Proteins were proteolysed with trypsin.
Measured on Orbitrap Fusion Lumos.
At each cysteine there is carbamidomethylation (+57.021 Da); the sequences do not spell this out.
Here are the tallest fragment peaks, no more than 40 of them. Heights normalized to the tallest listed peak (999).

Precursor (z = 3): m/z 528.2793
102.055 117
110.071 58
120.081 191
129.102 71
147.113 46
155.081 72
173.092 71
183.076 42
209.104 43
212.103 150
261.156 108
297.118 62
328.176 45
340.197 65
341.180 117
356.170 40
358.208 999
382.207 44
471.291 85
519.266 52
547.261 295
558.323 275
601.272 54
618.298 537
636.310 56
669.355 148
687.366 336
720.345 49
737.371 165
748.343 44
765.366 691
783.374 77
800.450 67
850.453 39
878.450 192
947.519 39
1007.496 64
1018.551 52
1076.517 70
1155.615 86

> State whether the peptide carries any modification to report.
None.

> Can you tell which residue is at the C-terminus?
K, lysine.

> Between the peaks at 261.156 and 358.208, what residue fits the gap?
The residue mass of proline (P) is 97.053, which matches the gap of 97.052.

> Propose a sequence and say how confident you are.
EANIHAFIESLPNK
Confidence: almost certain, 99%

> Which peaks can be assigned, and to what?
102.055 is a1; 110.071 is imm. H; 120.081 is imm. F; 129.102 is y1-18; 147.113 is y1; 173.092 is a2; 183.076 is b2-18; 209.104 is int HA; 212.103 is int PN; 261.156 is y2; 297.118 is b3-18; 340.197 is y3-18; 341.180 is y3-17; 356.170 is int HAF; 358.208 is y3; 471.291 is y4; 547.261 is b5-18; 558.323 is y5; 618.298 is b6-18; 636.310 is b6; 669.355 is y6-18; 687.366 is y6; 765.366 is b7-18; 783.374 is b7; 800.450 is y7; 878.450 is b8-18; 947.519 is y8; 1007.496 is b9-18; 1018.551 is y9; 1155.615 is y10

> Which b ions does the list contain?
b6 and b7.

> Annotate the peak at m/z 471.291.
Ion y4 is the peak at m/z 471.291: the last 4 residues (LPNK), charge 1+.

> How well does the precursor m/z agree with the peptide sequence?
The expected m/z is 528.2790, making the error +0.6 ppm.

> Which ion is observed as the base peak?
mz=358.208; ion=y3; description=the last 3 residues (PNK), charge 1+